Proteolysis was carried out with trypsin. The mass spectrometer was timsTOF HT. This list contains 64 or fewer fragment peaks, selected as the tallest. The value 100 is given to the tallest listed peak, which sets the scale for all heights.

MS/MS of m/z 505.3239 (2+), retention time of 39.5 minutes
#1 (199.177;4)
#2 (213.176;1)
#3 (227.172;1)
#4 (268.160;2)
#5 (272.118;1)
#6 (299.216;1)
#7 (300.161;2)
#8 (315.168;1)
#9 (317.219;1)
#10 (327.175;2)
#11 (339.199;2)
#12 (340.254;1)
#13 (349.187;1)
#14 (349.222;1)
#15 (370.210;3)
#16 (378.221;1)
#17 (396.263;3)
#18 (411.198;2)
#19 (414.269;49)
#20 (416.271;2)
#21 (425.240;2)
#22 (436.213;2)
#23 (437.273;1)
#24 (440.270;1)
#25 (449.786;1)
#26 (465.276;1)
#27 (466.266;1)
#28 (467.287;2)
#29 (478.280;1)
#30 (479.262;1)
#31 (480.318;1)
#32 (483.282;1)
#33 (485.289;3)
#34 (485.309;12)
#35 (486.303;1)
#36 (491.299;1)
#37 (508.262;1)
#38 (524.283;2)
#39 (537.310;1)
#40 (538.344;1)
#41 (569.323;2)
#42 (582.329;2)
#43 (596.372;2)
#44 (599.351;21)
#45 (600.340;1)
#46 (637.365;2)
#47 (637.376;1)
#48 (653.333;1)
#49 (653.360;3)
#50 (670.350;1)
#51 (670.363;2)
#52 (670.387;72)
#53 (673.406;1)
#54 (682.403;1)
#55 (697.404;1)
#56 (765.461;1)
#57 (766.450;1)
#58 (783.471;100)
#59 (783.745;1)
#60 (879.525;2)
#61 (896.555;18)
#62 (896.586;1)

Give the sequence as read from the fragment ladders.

The precursor at m/z 505.3239 with charge 2+ has a neutral mass of 1008.633 Da.

Stepping through the y ions from the C-terminus, beginning from water plus a proton (19.018):
y ion 317.219: +298.201 = a gap of unknown composition
y ion 414.269: +97.050 = P
y ion 485.309: +71.040 = A
y ion 599.351: +114.042 = N
y ion 670.387: +71.036 = A
y ion 783.471: +113.084 = L/I
y ion 896.555: +113.084 = L/I
Intact peptide (MH+) less the final y ion: 113.09 = L/I

b ions, from the N-terminus, starting at a proton (1.007):
b2 227.172: +226.165 = maybe L/I + L/I
b3 340.254: +113.082 = L/I
b ion 596.372: +256.118 = maybe Q + Q

That gives LLLANAP<gap 298.201>; these steps do not settle the rest. L = Leu or Ile.

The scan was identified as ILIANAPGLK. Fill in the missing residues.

- GLK: calculated 298.200, observed 298.201
Total: 1008.633 Da calculated, 1008.633 Da from the precursor.

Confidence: 99%
Peak labels:
317.219 y(3)+
414.269 y(4)+
485.309 y(5)+
599.351 y(6)+
670.387 y(7)+
783.471 y(8)+
896.555 y(9)+
227.172 b(2)+
340.254 b(3)+
596.372 b(6)+
396.263 y(4)-H2O+
582.329 y(6)-NH3+
653.360 y(7)-NH3+
766.450 y(8)-NH3+
879.525 y(9)-NH3+
440.270 y(9)-NH3++
199.177 a(2)+
370.210 int(IANA)